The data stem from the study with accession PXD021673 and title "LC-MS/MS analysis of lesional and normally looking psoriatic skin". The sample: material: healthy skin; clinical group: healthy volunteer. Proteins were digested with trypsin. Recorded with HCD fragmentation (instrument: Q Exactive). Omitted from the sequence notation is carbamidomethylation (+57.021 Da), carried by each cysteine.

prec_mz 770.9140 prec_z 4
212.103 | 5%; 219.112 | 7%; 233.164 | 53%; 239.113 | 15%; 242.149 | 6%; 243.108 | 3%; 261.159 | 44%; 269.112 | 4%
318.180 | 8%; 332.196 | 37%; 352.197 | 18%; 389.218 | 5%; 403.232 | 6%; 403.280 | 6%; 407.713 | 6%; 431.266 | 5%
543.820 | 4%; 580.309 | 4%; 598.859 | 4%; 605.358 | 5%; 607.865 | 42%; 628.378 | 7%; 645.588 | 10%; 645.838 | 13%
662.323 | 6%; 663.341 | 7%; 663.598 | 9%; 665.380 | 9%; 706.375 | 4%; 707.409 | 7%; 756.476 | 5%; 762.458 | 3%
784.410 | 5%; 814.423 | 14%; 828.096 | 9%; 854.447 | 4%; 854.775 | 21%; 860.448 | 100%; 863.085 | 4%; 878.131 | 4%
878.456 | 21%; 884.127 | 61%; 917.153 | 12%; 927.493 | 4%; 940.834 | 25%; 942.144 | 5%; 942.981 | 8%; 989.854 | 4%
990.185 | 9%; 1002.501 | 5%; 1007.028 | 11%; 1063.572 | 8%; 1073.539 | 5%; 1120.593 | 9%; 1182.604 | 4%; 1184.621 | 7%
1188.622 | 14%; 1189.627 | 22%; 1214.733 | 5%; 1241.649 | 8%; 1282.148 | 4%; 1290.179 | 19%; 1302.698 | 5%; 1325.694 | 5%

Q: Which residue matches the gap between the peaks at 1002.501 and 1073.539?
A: Here the gap is 71.038, a match for alanine (A) with its residue mass of 71.037.

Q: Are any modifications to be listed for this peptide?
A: No modifications to list.

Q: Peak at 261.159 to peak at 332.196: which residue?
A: The step is 71.037; alanine (A) has residue mass 71.037 and matches it.

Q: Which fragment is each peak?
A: 580.309 [y4]; 814.423 [y6 +PH]; 407.713 [y6^2]; 1002.501 [y8 +ST]; 1073.539 [y9 +A]; 878.456 [y15^2]; 942.981 [y16^2 +E]; 1007.028 [y17^2 +K]; 1063.572 [y18^2 +L]; 1120.593 [y19^2 +N]; 1184.621 [y20^2 +Q]; 1241.649 [y21^2 +N]; 828.096 [y21^3]; 1290.179 [y22^2 +P]; 860.448 [y22^3]; 1325.694 [y23^2 +A]; 884.127 [y23^3]; 917.153 [y24^3 +V]; 940.834 [y25^3 +A]; 989.854 [y26^3 +F]; 261.159 [b2 +LF]; 332.196 [b3 +A]; 431.266 [b4 +V]; 233.164 [a2]; 212.103 [internal-PN]; 219.112 [internal-FA]; 242.149 [internal-AVA]; 243.108 [internal-NQ]; 318.180 [internal-FAV]; 389.218 [internal-FAVA]; 990.185 [y26^3 iso1]

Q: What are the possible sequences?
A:
- LFAVAPNQNLKEQGLRDIASTPHELYR (confidence 99%)